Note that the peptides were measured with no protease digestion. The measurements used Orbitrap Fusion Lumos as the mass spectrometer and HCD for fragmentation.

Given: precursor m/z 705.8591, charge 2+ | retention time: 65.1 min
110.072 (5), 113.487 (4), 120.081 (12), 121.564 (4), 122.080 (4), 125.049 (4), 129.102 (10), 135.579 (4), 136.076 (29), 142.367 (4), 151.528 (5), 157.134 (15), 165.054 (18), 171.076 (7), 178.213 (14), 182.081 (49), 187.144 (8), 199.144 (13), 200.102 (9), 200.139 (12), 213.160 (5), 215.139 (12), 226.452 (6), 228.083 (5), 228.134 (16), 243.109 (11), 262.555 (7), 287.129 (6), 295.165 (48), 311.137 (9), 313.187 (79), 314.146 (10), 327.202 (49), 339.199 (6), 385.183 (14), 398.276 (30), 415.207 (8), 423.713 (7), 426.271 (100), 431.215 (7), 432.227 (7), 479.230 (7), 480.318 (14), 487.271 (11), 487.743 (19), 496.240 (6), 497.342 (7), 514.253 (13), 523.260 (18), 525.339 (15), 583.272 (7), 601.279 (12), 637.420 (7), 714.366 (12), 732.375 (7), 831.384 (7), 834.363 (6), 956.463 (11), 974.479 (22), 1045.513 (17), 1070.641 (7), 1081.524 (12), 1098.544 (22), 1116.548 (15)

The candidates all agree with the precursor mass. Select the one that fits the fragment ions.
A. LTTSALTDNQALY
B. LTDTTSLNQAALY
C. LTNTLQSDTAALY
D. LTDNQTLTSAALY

LTDTTSLNQAALY, labeled B.

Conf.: 99%
Peaks accounted for: y1 at 182.08; y2 at 295.17; b2 at 215.14; b4 at 431.22; b7 at 732.38; b9 at 974.48; b10 at 1045.51; b11 at 1116.55; b5-H2O at 514.25; b6-H2O at 601.28; b7-H2O at 714.37; b9-H2O at 956.46; b11-H2O at 1098.54; a2 at 187.14; int NQA at 314.15; int NQAA at 385.18; Y immonium at 136.08